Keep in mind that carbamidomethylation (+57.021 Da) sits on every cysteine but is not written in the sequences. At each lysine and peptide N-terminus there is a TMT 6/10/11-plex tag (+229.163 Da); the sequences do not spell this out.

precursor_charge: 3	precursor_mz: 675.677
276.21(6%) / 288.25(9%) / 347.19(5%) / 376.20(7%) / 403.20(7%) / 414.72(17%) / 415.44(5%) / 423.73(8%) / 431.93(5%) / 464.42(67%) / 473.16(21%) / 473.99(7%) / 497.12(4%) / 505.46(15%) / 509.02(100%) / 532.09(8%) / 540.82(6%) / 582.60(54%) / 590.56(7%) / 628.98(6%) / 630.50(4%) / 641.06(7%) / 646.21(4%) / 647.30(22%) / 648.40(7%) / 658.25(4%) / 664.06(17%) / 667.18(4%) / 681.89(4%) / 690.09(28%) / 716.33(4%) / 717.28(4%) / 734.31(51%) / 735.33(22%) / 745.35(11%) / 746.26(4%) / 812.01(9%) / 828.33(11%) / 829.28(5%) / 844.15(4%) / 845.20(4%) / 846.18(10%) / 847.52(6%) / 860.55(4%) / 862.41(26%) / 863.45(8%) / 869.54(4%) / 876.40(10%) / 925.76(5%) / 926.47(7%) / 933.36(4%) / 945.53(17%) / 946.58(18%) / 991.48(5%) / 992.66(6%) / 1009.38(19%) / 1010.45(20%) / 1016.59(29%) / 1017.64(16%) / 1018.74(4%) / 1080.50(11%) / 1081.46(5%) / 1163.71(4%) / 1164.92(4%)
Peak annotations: 288.25 [y2] | 403.20 [y3] | 647.30 [y5] | 734.31 [y6] | 862.41 [y7] | 1009.38 [y8] | 505.46 [y8²⁺] | 1080.50 [y9] | 540.82 [y9²⁺] | 641.06 [y11²⁺] | 745.35 [b5] | 423.73 [b6²⁺] | 945.53 [b7] | 1016.59 [b8] | 509.02 [b8²⁺] | 1163.71 [b9] | 582.60 [b9²⁺] | 690.09 [b11²⁺] | 812.01 [b13²⁺] | 869.54 [b14²⁺] | 716.33 [y6-H2O] | 991.48 [y8-H2O] | 648.40 [y5 iso1] | 735.33 [y6 iso1] | 746.26 [b5 iso1] | 863.45 [y7 iso1] | 1017.64 [b8 iso1] | 1081.46 [y9 iso1]
What it could be: {"VGDMITVAFQSDEDLR": "99%"}
PTMs: only the fixed ones
Molecular formula: C84[13C]4H142N21[15N]O30S
Theoretical neutral mass: 2024.0087 Da
Bond coverage: 9 of 15
Observed mass: 2024.009 Da
Stretches of unproven order: V1-I5, D12-E13, L15-R16

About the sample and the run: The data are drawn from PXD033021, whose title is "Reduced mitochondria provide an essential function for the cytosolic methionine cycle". The material is from Paratrimastix pyriformis. Proteins were digested with trypsin. How were the spectra acquired? On Orbitrap Fusion, using CID. The fragment scans are low resolution (about ±0.5 m/z).